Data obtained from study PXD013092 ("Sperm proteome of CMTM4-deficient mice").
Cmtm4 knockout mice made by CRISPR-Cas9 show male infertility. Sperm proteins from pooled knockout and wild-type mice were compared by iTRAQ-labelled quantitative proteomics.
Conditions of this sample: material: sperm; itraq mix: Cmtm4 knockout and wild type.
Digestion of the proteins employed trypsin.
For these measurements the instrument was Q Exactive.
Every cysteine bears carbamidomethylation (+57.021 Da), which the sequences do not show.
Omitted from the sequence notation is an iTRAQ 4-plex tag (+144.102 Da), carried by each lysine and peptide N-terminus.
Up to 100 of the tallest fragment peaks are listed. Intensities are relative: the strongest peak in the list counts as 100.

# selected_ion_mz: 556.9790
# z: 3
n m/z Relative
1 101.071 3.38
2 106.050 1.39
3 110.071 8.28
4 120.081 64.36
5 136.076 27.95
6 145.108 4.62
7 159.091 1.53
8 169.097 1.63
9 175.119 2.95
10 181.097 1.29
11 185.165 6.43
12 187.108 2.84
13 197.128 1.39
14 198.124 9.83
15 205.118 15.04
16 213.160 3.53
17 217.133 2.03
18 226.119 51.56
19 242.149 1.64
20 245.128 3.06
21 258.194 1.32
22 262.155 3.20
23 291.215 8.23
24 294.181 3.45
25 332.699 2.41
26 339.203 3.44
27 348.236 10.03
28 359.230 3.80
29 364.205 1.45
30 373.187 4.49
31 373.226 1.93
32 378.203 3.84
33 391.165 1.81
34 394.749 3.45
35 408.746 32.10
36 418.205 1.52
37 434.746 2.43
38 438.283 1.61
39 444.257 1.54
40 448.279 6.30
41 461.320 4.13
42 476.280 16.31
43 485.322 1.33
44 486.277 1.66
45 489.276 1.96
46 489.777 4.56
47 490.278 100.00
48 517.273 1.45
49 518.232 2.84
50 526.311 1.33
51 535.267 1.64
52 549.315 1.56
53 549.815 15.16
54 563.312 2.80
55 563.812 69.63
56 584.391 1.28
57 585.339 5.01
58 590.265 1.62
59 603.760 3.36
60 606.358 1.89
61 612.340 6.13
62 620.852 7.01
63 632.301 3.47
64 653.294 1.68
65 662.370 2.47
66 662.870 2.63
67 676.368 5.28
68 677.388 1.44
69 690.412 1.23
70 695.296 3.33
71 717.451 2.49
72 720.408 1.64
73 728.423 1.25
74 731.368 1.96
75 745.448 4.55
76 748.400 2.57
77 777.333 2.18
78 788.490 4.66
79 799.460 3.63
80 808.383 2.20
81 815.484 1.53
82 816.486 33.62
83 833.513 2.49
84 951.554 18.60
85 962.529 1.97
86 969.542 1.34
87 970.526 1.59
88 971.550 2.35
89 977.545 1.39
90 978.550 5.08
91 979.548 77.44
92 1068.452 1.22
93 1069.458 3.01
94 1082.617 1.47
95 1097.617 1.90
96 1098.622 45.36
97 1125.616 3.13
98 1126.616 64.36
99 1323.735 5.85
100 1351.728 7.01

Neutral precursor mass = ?
That works out to 1667.915 Da: (m/z − 1.00728) × 3.

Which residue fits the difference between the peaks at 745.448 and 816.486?
Spacing 71.038 -> alanine (A), residue mass 71.037.

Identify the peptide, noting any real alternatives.
FRPSIAYFPQIVS
Certainty: 99%
Next best: none

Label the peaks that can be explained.
101.07 (Imm-Q); 106.05 (y_1); 120.08 (Imm-F); 136.08 (Imm-Y); 145.11 (whole tag); 185.17 (int(IV-CO)); 187.11 (y_2-H2O); 198.12 (int(PQ-CO)); 205.12 (y_2); 213.16 (int(IV)); 217.13 (int(FP-CO)); 226.12 (int(PQ)); 242.15 (int(QI)); 245.13 (int(FP)); 339.20 (int(PQI)); 373.19 (int(FPQ)); 373.23 (b_5^2+); 408.75 (b_6^2+); 448.28 (b_2); 490.28 (b_7^2+); 563.81 (b_8^2+); 612.34 (b_9^2+); 676.37 (b_10^2+); 717.45 (a_5); 728.42 (b_5-NH3); 745.45 (b_5); 788.49 (a_6); 799.46 (b_6-NH3); 816.49 (b_6); 951.55 (a_7); 962.53 (b_7-NH3); 979.55 (b_7); 1098.62 (a_8); 1126.62 (b_8); 1323.74 (a_10); 1351.73 (b_10)